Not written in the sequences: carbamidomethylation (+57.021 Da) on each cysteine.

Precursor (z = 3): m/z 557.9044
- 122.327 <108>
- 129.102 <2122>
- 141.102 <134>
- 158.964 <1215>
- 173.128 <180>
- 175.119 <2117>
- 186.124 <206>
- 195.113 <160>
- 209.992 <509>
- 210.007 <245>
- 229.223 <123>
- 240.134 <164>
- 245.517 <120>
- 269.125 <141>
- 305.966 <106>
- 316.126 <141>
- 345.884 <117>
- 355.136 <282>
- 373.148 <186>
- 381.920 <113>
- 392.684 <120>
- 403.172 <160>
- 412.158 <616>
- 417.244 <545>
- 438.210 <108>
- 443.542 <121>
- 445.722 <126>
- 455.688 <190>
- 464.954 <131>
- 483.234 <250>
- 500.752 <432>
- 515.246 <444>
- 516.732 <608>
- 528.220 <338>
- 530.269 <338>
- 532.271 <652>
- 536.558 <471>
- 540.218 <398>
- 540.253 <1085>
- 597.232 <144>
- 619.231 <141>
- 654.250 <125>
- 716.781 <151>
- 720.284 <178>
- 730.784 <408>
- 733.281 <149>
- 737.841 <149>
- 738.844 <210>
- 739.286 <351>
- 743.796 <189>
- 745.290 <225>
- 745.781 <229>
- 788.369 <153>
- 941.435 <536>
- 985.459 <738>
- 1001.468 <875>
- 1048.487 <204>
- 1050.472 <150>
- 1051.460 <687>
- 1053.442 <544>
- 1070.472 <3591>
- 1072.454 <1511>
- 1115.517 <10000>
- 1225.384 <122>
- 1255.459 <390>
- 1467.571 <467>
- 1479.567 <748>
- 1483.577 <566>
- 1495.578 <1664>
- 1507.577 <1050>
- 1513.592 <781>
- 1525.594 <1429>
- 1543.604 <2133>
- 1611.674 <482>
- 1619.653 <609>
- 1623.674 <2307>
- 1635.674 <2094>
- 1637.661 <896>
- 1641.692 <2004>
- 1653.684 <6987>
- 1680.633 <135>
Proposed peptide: KGGSGGGGGESRDDIER + a calcium ion in place of two protons (+37.947 Da) (site open)
Posterior probability: 0.40
Peak annotations:
| m/z | ion |
|---|---|
| 1543.604 | y16 |
| 175.119 | y1 |
| 1525.594 | y16-H2O |
| 540.253 | b8-H2O |
| 1479.567 | b16-H2O |
| 532.271 | y4 |
| 417.244 | y3 |
| 515.246 | y4-NH3 |
| 1255.459 | b14 |
| 483.234 | b7-H2O |
| 186.124 | b2 |
| 743.796 | y15++ |
| 619.231 | b14-H2O++ |
| 445.722 | y7++ |

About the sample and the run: The sample analysed here came from Nitrososphaera viennensis EN76. Sample details: strain: EN76; material: membrane fraction; medium: freshwater medium with ammonium chloride and pyruvate; setting: continuous bioreactor culture; extract: n-dodecyl-beta-D-maltoside solubilised membrane proteins, gel bands. Digestion was done with trypsin. Instrument: Q Exactive HF. Note that fragments of known charge are reported as if singly charged.